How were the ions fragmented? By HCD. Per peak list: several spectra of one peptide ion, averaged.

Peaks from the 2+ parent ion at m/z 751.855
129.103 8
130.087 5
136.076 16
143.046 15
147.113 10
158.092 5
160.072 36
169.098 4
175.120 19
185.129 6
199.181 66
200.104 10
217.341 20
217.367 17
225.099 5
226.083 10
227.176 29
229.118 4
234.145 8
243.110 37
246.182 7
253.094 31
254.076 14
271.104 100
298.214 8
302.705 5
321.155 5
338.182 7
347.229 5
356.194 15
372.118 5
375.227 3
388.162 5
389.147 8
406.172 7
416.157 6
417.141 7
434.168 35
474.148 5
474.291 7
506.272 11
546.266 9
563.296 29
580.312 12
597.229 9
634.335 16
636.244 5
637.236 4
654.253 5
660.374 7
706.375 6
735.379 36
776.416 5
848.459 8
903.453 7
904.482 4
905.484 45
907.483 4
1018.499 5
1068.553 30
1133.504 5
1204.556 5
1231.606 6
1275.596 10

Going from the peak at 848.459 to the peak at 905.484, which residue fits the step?
It works out to 57.025, which fits glycine (G) (residue mass 57.021).

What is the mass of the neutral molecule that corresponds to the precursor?
From (m/z − 1.00728) × 2 we get 1501.695 Da.

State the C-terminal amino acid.
Arginine, i.e. R.

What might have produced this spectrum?
NQY[+28.9902]YGITAGPAYR - very strong, 99%

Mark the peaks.
136.08,Y immonium
158.09,y1-NH3+
175.12,y1+
225.10,b2-H2O+
226.08,b2-NH3+
243.11,b2+
321.16,y2-NH3+
338.18,y2+
506.27,y4+
546.27,y5-NH3+
563.30,y5+
634.34,y6+
637.24,b5-H2O+
735.38,y7+
848.46,y8+
905.48,y9+
1068.55,y10+